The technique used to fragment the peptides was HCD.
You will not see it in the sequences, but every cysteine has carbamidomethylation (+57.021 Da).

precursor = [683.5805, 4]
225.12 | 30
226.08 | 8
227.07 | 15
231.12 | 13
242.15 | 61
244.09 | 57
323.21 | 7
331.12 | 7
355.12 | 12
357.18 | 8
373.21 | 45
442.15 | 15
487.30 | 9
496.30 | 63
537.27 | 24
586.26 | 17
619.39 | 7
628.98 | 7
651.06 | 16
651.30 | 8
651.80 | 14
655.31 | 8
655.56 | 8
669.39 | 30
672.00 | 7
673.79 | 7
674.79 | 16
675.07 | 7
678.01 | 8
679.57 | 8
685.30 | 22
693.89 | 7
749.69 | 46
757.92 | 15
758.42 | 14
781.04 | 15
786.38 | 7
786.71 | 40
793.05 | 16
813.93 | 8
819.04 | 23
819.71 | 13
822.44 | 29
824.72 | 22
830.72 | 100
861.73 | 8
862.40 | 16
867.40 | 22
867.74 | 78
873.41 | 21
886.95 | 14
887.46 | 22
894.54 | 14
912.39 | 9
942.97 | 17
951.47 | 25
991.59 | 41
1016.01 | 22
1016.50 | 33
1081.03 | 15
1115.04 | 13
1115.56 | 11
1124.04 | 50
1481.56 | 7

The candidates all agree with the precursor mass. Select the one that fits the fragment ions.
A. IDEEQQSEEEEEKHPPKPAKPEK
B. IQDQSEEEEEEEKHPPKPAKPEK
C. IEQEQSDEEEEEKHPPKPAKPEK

B; IQDQSEEEEEEEKHPPKPAKPEK. The counts of b and y ions that match are 11 for A, 17 for B and 11 for C.

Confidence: almost certain, 99%
Assigned peaks: 225.12 b2-NH3+; 242.15 b2+; 244.09 int(QD); 323.21 int(PPK); 331.12 int(DQS); 357.18 b3+; 373.21 y3+; 487.30 y9-H2O++; 496.30 y9++; 619.39 int(PPKPAK); 655.31 y22++++; 655.56 y22++++ 13C; 669.39 y6+; 749.69 y19+++; 757.92 y13++; 813.93 y14-NH3++; 822.44 y14++; 830.72 y21+++; 862.40 b22+++; 873.41 y22+++; 886.95 y15++; 887.46 y15++ 13C; 894.54 y8+; 942.97 y16-NH3++; 951.47 y16++; 991.59 y9+; 1016.01 y17++; 1115.04 y19-H2O++; 1124.04 y19++